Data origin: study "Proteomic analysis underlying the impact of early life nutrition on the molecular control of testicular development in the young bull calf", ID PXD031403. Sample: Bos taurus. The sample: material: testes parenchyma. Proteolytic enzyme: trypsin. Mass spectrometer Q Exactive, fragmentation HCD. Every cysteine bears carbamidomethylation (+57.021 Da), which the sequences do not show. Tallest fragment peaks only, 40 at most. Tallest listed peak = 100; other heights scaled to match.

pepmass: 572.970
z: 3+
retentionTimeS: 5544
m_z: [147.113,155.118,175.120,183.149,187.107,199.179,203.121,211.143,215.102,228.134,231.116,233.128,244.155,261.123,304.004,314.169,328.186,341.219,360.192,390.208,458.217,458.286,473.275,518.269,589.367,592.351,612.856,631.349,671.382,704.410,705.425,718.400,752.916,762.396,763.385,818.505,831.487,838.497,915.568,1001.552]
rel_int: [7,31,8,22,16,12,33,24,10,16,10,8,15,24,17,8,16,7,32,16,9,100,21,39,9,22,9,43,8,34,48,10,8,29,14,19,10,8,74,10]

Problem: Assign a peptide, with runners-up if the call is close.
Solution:
1. LNLLDDGTLMIQNTR	99%

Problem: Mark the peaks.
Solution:
y1	175.120
b2	228.134
b3	341.219
y3	390.208
y4	518.269
y5	631.349
y6	762.396